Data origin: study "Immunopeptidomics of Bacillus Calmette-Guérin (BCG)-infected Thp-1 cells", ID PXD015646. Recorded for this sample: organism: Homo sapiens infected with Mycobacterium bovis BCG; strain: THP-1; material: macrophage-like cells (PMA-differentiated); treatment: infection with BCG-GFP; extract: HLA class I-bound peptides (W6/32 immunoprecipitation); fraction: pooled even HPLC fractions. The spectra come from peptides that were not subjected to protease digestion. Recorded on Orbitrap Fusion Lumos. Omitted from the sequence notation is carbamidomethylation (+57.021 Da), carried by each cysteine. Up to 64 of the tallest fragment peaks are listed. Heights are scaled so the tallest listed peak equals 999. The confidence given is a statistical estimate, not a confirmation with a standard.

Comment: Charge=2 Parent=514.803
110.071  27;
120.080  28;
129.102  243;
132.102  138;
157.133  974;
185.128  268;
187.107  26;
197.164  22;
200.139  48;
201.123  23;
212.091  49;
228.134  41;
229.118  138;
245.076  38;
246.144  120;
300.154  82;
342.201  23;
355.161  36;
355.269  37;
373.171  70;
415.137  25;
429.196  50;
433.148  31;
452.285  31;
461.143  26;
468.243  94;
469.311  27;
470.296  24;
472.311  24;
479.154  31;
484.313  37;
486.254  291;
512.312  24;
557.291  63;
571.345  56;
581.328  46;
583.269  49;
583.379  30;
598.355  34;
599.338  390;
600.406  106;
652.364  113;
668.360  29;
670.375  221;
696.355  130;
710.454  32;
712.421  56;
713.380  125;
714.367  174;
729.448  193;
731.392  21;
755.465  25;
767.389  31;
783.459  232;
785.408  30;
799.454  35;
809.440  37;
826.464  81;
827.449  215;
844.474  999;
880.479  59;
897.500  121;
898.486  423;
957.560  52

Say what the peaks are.
132.102 y1+, 157.133 a2+, 185.128 b2+, 228.134 y2-H2O+, 229.118 y2-NH3+, 245.076 internal DE, 246.144 y2+, 300.154 b3+, 342.201 y3-NH3+, 355.161 internal DEK-H2O, 355.269 internal KLL, 373.171 internal DEK, 429.196 b4+, 469.311 internal KLLN, 472.311 y4+, 484.313 internal EKLL, 486.254 internal LDEK, 557.291 b5+, 583.379 y5-NH3+, 600.406 y5+, 652.364 b6-H2O+, 670.375 b6+, 712.421 y6-NH3+, 729.448 y6+, 755.465 a7+, 783.459 b7+, 826.464 y7-H2O+, 827.449 y7-NH3+, 844.474 y7+, 880.479 b8-NH3+, 897.500 b8+, 957.560 y8+

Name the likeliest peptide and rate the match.
ALDEKLLNI
Match confidence: firm
Other candidates: none close

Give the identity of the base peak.
m/z 844.474 corresponds to y7+, i.e. the last 7 residues (DEKLLNI), charge 1+.

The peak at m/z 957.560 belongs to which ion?
Ion: y8+. m/z: 957.560. Corresponds to the last 8 residues (LDEKLLNI), charge 1+.